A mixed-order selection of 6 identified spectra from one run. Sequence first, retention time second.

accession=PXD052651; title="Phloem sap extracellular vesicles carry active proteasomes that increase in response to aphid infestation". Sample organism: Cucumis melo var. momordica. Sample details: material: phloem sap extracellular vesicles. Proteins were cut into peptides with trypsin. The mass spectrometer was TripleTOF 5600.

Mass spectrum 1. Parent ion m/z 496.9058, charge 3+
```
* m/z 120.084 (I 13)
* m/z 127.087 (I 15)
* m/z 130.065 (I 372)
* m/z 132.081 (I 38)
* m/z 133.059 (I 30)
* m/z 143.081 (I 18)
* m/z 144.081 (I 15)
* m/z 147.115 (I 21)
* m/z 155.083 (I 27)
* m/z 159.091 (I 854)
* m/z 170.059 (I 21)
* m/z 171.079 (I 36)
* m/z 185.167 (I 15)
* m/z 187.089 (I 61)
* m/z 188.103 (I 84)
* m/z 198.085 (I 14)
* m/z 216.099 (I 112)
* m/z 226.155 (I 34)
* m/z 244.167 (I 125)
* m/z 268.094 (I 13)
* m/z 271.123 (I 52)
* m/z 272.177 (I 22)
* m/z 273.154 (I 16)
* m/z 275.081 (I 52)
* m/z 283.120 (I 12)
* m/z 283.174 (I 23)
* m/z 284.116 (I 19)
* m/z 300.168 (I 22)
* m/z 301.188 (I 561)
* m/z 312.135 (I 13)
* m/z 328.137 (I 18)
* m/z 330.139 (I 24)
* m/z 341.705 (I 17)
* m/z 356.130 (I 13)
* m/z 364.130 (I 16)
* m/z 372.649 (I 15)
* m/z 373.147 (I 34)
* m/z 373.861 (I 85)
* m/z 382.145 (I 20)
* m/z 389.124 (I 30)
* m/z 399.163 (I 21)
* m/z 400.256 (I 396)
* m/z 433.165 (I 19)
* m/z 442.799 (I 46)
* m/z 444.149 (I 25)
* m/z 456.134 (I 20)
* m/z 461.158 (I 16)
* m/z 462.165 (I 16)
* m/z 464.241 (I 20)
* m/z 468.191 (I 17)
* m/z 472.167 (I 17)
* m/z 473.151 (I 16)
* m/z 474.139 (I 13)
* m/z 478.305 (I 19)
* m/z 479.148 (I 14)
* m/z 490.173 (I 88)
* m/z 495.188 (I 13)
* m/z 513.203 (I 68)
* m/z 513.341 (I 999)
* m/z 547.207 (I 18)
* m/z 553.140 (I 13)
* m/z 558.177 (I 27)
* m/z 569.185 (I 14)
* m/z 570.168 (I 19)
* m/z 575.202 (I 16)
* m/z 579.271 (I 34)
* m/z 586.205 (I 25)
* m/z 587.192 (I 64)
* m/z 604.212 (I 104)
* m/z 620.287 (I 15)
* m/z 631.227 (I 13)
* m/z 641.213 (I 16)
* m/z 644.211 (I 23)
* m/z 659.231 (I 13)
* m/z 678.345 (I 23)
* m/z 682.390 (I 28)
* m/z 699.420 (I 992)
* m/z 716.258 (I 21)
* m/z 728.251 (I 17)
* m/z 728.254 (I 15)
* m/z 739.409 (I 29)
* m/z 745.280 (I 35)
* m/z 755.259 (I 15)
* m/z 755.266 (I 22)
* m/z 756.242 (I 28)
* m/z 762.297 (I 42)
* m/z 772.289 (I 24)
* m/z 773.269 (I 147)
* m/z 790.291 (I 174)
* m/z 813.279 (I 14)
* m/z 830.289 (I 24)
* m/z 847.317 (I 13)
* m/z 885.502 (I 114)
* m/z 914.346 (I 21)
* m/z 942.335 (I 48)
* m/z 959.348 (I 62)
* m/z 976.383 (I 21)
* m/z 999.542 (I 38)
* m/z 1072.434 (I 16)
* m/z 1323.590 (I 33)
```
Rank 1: NTNC[+57.0215]NWWLVGPK
Match confidence: almost certain, 99%
Next best: -
Assigned peaks:
| m/z | ion |
|---|---|
| 127.087 | int(GP-CO) |
| 147.115 | y1 |
| 155.083 | int(GP) |
| 159.091 | immonium W |
| 188.103 | a2 |
| 198.085 | b2-H2O |
| 216.099 | b2 |
| 226.155 | y2-H2O |
| 244.167 | y2 |
| 275.081 | int(NC[+57.0215]) |
| 301.188 | y3 |
| 330.139 | b3 |
| 341.705 | y6-NH3 2+ |
| 389.124 | int(NC[+57.0215]N) |
| 400.256 | y4 |
| 461.158 | int(C[+57.0215]NW) |
| 472.167 | b4-H2O |
| 473.151 | b4-NH3 |
| 490.173 | b4 |
| 513.341 | y5 |
| 575.202 | int(NC[+57.0215]NW) |
| 586.205 | b5-H2O |
| 587.192 | b5-NH3 |
| 604.212 | b5 |
| 682.390 | y6-NH3 |
| 699.420 | y6 |
| 762.297 | a6 |
| 772.289 | b6-H2O |
| 773.269 | b6-NH3 |
| 790.291 | b6 |
| 885.502 | y7 |
| 959.348 | b7-NH3 |
| 976.383 | b7 |
| 999.542 | y8 |
| 1072.434 | b8-NH3 |
Recorded at 35.3 min

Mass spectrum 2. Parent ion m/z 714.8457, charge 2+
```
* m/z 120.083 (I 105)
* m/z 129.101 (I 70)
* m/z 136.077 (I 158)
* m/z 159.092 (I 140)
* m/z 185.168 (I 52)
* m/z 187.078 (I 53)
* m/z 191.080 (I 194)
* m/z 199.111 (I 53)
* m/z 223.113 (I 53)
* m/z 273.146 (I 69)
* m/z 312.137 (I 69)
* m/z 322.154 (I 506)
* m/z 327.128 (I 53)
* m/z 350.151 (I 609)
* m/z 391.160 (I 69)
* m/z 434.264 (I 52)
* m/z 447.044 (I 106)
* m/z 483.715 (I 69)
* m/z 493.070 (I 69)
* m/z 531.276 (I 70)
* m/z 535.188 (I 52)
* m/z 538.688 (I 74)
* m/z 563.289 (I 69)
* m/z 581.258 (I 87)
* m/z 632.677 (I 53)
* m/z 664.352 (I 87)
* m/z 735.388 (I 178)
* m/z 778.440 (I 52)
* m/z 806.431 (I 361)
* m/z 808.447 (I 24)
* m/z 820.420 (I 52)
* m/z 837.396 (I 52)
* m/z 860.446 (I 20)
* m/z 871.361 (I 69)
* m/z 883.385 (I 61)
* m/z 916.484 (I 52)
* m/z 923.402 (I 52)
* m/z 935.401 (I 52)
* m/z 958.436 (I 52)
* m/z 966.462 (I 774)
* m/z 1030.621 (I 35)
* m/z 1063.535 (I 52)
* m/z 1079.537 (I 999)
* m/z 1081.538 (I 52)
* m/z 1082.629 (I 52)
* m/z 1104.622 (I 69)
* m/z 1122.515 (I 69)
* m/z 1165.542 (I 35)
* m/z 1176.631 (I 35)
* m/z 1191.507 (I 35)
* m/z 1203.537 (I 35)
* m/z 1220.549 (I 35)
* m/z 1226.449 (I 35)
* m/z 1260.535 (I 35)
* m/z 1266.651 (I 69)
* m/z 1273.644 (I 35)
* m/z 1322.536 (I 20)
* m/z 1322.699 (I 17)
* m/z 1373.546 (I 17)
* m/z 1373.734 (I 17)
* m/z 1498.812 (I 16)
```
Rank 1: YWLC[+57.0215]AATESSIK
Match confidence: almost certain, 99%
Next best: -
Assigned peaks:
| m/z | ion |
|---|---|
| 129.101 | y1-H2O |
| 136.077 | immonium Y |
| 159.092 | immonium W |
| 322.154 | a2 |
| 350.151 | b2 |
| 434.264 | y4 |
| 531.276 | y10-H2O 2+ |
| 664.352 | y6 |
| 735.388 | y7 |
| 806.431 | y8 |
| 966.462 | y9 |
| 1079.537 | y10 |
Recorded at 31.4 min

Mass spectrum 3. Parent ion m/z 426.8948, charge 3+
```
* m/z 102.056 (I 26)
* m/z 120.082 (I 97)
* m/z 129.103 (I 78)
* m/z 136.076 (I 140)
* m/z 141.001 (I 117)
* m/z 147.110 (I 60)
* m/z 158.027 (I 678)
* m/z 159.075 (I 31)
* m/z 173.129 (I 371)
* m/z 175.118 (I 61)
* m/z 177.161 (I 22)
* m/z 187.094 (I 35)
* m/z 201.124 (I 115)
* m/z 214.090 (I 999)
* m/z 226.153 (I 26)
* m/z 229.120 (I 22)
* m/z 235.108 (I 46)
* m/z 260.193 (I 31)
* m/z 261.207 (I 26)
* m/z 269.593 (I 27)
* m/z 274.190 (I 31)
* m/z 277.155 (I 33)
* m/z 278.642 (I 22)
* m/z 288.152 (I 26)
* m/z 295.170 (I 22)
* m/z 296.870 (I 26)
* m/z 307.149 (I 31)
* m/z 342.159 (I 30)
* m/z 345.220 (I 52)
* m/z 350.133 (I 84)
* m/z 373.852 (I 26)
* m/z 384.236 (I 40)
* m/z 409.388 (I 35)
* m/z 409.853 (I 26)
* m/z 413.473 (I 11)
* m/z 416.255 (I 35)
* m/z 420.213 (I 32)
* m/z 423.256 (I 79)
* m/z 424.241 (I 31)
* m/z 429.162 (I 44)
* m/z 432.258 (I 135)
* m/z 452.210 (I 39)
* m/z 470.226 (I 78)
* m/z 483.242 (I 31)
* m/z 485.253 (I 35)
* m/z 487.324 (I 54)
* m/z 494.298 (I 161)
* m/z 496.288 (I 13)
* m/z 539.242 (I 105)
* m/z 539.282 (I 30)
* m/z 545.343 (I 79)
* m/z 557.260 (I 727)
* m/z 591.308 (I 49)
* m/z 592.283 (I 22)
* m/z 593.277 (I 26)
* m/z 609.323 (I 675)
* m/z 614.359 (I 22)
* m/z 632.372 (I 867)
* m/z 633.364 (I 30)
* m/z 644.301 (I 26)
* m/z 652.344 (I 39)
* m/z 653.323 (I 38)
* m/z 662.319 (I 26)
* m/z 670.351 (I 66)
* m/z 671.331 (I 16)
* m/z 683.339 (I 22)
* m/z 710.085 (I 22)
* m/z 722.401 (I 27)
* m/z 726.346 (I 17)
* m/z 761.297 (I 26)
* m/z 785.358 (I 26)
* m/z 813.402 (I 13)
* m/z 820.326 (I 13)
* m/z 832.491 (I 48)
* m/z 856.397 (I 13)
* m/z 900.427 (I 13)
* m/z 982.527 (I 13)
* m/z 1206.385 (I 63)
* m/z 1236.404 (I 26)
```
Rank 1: KPDESIDAYIK
Match confidence: highly likely, 90%
Next best: -
Assigned peaks:
| m/z | ion |
|---|---|
| 136.076 | immonium Y |
| 147.110 | y1 |
| 226.153 | b2 |
| 260.193 | y2 |
| 350.133 | int(DAY) |
| 423.256 | y3 |
| 452.210 | b4-H2O |
| 470.226 | b4 |
| 494.298 | y4 |
| 539.242 | b5-H2O |
| 557.260 | b5 |
| 591.308 | y5-H2O |
| 592.283 | y5-NH3 |
| 609.323 | y5 |
| 653.323 | b6-NH3 |
| 670.351 | b6 |
| 722.401 | y6 |
| 785.358 | b7 |
| 856.397 | b8 |
Recorded at 25.0 min

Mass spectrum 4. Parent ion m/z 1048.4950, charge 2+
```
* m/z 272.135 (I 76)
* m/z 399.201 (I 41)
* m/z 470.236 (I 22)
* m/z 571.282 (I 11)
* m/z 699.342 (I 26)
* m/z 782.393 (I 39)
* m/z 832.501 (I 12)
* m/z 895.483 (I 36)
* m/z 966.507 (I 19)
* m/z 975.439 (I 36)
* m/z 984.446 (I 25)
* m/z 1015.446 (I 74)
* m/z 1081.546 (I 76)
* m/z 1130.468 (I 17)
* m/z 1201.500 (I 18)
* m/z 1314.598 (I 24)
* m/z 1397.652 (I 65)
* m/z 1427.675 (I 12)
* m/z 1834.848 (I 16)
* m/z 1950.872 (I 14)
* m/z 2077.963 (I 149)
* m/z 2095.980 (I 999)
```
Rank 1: RDPNWILADSNDQTAHDK
Match confidence: almost certain, 99%
Next best: -
Assigned peaks:
| m/z | ion |
|---|---|
| 272.135 | b2 |
| 399.201 | y3 |
| 470.236 | y4 |
| 571.282 | y5 |
| 699.342 | y6 |
| 782.393 | b6 |
| 895.483 | b7 |
| 966.507 | b8 |
| 975.439 | b17 2+ |
| 1015.446 | y9 |
| 1081.546 | b9 |
| 1130.468 | y10 |
| 1201.500 | y11 |
| 1314.598 | y12 |
| 1397.652 | b12 |
| 1427.675 | y13 |
| 1834.848 | b16 |
| 2095.980 | parent |
Recorded at 24.9 min

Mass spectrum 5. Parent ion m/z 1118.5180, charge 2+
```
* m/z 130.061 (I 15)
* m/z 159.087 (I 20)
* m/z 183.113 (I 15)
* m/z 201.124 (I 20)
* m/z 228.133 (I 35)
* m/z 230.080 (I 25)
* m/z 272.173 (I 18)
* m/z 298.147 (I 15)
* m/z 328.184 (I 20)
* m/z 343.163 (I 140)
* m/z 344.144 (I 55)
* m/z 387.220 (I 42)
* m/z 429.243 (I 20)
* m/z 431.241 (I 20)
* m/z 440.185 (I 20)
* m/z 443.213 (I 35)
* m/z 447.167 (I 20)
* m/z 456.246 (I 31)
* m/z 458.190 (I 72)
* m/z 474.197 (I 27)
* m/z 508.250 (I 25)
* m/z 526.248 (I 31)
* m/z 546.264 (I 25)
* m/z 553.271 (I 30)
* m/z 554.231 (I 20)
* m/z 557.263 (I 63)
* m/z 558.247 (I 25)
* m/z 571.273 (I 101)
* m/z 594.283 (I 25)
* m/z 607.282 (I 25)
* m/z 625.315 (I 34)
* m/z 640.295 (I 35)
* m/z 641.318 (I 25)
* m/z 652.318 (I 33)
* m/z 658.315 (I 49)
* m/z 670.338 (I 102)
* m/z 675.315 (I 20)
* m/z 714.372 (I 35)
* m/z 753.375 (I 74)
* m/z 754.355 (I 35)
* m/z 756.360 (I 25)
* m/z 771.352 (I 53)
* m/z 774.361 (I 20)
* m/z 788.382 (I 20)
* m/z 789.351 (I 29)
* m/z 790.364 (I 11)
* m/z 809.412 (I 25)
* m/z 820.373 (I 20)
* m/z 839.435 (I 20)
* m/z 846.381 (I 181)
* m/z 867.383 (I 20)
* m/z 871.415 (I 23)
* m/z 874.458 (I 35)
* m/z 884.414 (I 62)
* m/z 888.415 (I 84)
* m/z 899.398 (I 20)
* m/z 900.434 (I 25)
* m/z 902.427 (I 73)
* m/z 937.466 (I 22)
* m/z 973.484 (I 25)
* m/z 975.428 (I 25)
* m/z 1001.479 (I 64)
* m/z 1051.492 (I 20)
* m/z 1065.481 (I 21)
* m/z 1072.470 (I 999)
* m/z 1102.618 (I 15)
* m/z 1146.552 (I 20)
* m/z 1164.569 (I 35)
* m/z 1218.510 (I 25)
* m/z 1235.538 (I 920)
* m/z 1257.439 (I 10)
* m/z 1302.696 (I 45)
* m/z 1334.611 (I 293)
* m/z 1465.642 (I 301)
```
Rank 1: INDLDVTMVYPEPWC[+57.0215]MPR
Match confidence: almost certain, 99%
Next best: -
Assigned peaks:
| m/z | ion |
|---|---|
| 183.113 | int(VT-H2O) |
| 201.124 | int(VT) |
| 228.133 | b2 |
| 272.173 | y2 |
| 343.163 | b3 |
| 344.144 | int(DLD) |
| 443.213 | int(DLDV) |
| 456.246 | b4 |
| 458.190 | int(NDLD) |
| 553.271 | b5-H2O |
| 571.273 | b5 |
| 652.318 | b6-H2O |
| 670.338 | b6 |
| 753.375 | b7-H2O |
| 754.355 | b7-NH3 |
| 846.381 | y6 |
| 884.414 | b8-H2O |
| 902.427 | b8 |
| 975.428 | y7 |
| 1001.479 | b9 |
| 1072.470 | y8 |
| 1146.552 | b10-H2O |
| 1164.569 | b10 |
| 1218.510 | y9-NH3 |
| 1235.538 | y9 |
| 1334.611 | y10 |
| 1465.642 | y11 |
Recorded at 41.6 min

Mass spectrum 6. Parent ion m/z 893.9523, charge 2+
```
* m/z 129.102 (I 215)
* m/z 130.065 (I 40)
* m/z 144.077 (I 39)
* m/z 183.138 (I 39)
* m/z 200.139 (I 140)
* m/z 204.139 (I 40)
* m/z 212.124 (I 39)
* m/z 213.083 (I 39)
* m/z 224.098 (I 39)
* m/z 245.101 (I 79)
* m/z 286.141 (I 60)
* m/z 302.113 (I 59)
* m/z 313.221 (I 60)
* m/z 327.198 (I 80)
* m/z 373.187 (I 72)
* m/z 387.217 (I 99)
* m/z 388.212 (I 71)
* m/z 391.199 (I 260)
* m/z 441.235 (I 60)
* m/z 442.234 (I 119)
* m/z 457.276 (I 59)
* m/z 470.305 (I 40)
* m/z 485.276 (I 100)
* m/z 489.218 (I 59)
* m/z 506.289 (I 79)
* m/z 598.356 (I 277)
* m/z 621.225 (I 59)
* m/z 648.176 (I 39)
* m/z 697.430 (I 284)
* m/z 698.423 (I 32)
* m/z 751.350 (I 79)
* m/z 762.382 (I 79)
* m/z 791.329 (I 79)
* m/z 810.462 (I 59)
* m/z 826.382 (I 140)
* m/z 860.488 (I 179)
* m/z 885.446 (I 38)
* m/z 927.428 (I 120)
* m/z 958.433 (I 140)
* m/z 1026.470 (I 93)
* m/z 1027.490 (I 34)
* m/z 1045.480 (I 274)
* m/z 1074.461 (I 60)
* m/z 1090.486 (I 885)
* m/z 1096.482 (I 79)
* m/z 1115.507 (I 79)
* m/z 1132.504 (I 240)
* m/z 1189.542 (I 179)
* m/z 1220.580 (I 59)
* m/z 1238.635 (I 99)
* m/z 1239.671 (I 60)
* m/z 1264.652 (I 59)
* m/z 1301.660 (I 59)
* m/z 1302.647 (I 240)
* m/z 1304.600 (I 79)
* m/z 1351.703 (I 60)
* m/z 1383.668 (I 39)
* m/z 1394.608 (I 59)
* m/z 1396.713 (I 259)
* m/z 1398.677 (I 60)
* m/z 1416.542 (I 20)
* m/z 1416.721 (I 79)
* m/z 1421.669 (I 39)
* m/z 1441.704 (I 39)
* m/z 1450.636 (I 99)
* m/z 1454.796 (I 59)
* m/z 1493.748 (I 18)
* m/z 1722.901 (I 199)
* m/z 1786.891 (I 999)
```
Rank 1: AKGDILVYTSSFNPM[+15.9949]K
Match confidence: almost certain, 99%
Next best: -
Assigned peaks:
| m/z | ion |
|---|---|
| 129.102 | y1-H2O |
| 200.139 | b2 |
| 286.141 | int(GDI) |
| 391.199 | y3 |
| 457.276 | a5 |
| 485.276 | b5 |
| 598.356 | b6 |
| 697.430 | b7 |
| 762.382 | y7-CH4SO |
| 826.382 | y7 |
| 860.488 | b8 |
| 885.446 | parent-NH3 2+ |
| 927.428 | y8 |
| 1090.486 | y9 |
| 1189.542 | y10 |
| 1238.635 | y11-CH4SO |
| 1264.652 | b12-H2O |
| 1302.647 | y11 |
| 1396.713 | b13 |
| 1398.677 | y12-NH3 |
| 1493.748 | b14 |
Recorded at 30.3 min